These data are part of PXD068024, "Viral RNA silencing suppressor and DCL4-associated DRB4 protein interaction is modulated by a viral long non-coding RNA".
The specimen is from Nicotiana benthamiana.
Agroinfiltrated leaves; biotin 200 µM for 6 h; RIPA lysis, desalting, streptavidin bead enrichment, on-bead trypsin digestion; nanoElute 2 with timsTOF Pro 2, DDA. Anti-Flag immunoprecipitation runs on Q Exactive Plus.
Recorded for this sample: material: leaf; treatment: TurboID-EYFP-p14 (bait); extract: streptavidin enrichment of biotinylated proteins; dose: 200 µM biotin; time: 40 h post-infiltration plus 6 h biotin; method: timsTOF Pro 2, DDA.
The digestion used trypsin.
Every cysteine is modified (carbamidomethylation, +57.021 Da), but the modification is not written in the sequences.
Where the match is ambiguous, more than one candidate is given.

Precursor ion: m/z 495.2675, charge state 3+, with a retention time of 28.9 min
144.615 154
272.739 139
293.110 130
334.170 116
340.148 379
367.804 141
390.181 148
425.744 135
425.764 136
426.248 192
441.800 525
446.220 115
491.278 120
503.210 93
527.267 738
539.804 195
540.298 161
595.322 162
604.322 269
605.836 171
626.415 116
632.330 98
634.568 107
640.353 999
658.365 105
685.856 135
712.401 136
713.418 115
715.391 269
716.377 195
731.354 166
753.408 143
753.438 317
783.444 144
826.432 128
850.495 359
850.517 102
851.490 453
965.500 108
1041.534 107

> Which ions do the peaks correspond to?
527.267 y4
640.353 y5
753.438 y6
850.495 y7
425.744 y7^2
965.500 y8
539.804 y9^2
604.322 y10^2
685.856 y11^2
731.354 b6
595.322 y10-18^2
826.432 b7-18
293.110 internal-YE

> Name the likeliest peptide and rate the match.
{"IYEIDPLLTNHR": 0.99}

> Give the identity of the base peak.
Identity of m/z 640.353: y5 - the last 5 residues (LTNHR), charge 1+.

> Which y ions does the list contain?
y4, y5, y6, y7, y8, y9, y10 and y11.

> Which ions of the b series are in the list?
b6.

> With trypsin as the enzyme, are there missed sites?
None were missed.